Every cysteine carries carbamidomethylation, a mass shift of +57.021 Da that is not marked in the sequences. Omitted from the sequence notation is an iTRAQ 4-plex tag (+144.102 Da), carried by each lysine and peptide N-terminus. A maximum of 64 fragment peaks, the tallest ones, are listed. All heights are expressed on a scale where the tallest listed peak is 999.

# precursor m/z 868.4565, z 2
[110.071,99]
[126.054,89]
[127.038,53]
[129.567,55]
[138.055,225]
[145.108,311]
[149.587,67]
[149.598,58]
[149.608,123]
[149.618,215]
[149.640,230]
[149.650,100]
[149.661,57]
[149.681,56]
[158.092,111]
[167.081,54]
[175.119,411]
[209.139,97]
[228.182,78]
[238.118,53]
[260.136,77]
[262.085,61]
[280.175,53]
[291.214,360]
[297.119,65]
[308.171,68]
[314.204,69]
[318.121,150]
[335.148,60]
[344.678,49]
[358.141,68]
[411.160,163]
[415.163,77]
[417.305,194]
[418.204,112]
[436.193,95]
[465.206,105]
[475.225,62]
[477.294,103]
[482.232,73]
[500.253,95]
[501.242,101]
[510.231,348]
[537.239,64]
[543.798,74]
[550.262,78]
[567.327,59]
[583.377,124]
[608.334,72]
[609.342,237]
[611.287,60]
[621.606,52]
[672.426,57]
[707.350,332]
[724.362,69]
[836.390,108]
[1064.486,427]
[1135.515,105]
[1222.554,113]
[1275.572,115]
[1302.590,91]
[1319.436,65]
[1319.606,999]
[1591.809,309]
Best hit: KPSAPMEGLTTCR - 99%
PTMs: only the fixed ones | Chemical formula: C67[13C]6H126N20[15N]2O22S2 | Monoisotopic mass: 1734.9000 Da | Precursor error: -0.9 ppm | Explained intensity: 46% | Bond coverage: 11 of 12 | Protein: Stabilizer of axonemal microtubules 1 (Saxo1, B1AXP3) | Residues: 62-74 | Taxon: Mus musculus | Order taken from the database: P5-M6
Fragment assignments:
whole tag 145.108
y(1)-NH3 158.092
y(1) 175.119
int TC 262.085
y(2)-NH3 318.121
y(2) 335.148
int PME 358.141
int PMEG 415.163
b(1) 417.305
y(3) 436.193
y(4) 537.239
b(8)++ 543.798
b(3)-H2O 583.377
b(4) 672.426
y(6) 707.350
y(7) 836.390
y(9) 1064.486
y(10) 1135.515
y(11) 1222.554
y(12)-NH3 1302.590
y(12) 1319.606

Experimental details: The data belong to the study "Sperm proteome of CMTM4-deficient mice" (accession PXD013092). The sample comes from Mus musculus. Experimental condition: material: sperm; itraq mix: Cmtm4 knockout and wild type. The proteins had been digested by trypsin. Acquisition was done on Q Exactive.